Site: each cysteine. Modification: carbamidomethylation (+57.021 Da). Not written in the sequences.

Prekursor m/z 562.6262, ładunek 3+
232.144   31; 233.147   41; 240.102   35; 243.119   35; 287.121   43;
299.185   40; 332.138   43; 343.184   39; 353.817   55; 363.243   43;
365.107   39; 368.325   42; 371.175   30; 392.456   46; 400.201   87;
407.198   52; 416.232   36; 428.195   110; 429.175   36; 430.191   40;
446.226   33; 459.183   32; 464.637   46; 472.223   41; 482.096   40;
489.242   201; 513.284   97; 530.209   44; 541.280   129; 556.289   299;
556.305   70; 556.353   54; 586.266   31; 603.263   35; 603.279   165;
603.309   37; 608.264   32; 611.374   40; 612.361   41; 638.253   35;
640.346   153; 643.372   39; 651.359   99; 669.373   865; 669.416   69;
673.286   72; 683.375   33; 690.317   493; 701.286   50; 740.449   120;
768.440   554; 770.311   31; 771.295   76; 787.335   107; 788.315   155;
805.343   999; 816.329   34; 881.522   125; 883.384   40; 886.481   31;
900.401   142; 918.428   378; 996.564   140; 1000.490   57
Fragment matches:
232.144 → y2
428.195 → internal-PCGL
429.175 → internal-NEQG
430.191 → internal-LDSN
459.183 → internal-SNEQ
489.242 → y4
541.280 → internal-PCGLL
556.289 → b5
586.266 → y5-NH3
603.279 → y5
640.346 → internal-PCGLLV
651.359 → b6-H2O
669.373 → b6
673.286 → y6-NH3
690.317 → y6
740.449 → a7
768.440 → b7
787.335 → y7-H2O
788.315 → y7-NH3
805.343 → y7
881.522 → b8
918.428 → y8
996.564 → b9
ID: KPCGLLVLDSNEQGR
Assignment confidence: 0.99
Modified residues: only the fixed ones
Molecular formula: C70H120N22O24S
Monoisotopic mass: 1684.8567 Da
Error: +0.1 ppm
Explained intensity: 73%
Bond coverage: 8 of 14
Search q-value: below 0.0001
Protein: Complement component C9 (c9, A0A8C9X220)
Position in protein: 134-148
Measured neutral mass: 1684.857 Da
Stretches of unproven order: K1-L5, E12-Q13, G14-R15

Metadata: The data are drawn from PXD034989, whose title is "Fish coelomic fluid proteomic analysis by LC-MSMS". Proteins were subjected to digestion with trypsin. Analysis was carried out on timsTOF Pro.